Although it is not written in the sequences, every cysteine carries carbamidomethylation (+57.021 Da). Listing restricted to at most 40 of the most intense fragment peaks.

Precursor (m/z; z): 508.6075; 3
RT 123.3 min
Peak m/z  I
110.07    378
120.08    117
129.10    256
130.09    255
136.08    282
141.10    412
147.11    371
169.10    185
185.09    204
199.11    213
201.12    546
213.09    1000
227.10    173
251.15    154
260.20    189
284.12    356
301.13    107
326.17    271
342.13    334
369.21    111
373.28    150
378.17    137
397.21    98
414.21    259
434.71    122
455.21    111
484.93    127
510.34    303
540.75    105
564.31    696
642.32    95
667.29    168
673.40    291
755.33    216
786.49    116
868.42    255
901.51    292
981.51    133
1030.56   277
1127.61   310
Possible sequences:
  APDLPEDLYHLIK (very strong, 99%)
PTMs: none
Monoisotopic mass: 1522.8031 Da
Error: -1.6 ppm
Intensity explained: 83%
Protein: Small ribosomal subunit protein uS15 (Rps13, P62301)
Taxon: Mus musculus
Observed mass: 1522.801 Da
Peak labels: {"immonium H": 110.07, "y1-H2O": 129.10, "y1-NH3": 130.09, "immonium Y": 136.08, "a2": 141.10, "y1": 147.11, "b2": 169.10, "internal-PD-CO": 185.09, "internal-PE-CO": 199.11, "internal-PD": 213.09, "internal-PE": 227.10, "internal-HL": 251.15, "y2": 260.20, "b3": 284.12, "internal-YH": 301.13, "internal-PDL": 326.17, "internal-PED": 342.13, "a4": 369.21, "y3": 373.28, "b4": 397.21, "internal-LYH": 414.21, "internal-DLPE": 455.21, "y12³⁺": 484.93, "y4": 510.34, "y9²⁺": 564.31, "internal-PDLPED": 667.29, "y5": 673.40, "y6": 786.49, "y7": 901.51, "y8": 1030.56, "y9": 1127.61}

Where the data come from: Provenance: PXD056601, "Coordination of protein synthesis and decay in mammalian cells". Biological source: Mus musculus. Enzyme: trypsin. Fragment spectra were generated by HCD and measured on Orbitrap Exploris 480.